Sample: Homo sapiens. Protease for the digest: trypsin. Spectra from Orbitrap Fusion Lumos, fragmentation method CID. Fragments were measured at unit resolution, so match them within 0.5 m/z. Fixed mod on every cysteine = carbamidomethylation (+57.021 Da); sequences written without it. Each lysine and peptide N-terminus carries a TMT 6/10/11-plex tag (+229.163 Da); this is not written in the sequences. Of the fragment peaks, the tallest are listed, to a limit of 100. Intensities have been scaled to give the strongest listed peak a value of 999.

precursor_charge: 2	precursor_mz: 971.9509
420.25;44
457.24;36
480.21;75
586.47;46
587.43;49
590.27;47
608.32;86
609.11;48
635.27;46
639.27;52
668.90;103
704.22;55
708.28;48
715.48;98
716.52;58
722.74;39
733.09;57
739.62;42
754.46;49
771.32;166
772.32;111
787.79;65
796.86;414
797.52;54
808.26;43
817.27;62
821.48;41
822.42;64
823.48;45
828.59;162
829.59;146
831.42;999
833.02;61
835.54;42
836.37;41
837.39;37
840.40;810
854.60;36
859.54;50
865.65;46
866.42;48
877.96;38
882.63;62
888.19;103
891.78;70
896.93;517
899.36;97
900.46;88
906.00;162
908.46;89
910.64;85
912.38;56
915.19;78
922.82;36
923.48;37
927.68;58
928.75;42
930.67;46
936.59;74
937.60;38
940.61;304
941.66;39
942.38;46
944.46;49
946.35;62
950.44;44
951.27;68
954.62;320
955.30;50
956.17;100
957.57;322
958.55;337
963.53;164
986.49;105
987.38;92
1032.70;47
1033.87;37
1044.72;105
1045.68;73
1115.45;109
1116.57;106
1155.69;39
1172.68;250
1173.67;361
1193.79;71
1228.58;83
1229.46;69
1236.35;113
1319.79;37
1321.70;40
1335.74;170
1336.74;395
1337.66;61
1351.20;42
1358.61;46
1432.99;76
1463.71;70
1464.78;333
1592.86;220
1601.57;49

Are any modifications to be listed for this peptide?
Modifications to report: none.

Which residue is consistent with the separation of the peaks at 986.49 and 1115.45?
Spacing 128.96 -> glutamate (E), residue mass 129.04.

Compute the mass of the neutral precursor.
Computed: 1941.887 Da. Method: (m/z − 1.00728) × 2.

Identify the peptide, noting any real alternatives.
INEELESQYQQSMD (99%)

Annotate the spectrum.
480.21 -> y4 | 586.47 -> b3 | 590.27 -> y5-H2O | 608.32 -> y5 | 715.48 -> b4 | 716.52 -> b4 iso1 | 771.32 -> y6 | 828.59 -> b5 | 899.36 -> y7 | 940.61 -> b6-NH3 | 941.66 -> b6-NH3 iso1 | 957.57 -> b6 | 986.49 -> y8 | 1044.72 -> b7 | 1045.68 -> b7 iso1 | 1115.45 -> y9 | 1155.69 -> b8-NH3 | 1172.68 -> b8 | 1228.58 -> y10 | 1229.46 -> y10 iso1 | 1335.74 -> b9 | 1463.71 -> b10

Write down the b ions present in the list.
b3, b4, b5, b6, b7, b8, b9 and b10.

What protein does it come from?
Small acidic protein (SMAP, O00193), residues 76 to 89.

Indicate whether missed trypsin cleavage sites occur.
None present.

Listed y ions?
y4, y5, y6, y7, y8, y9 and y10.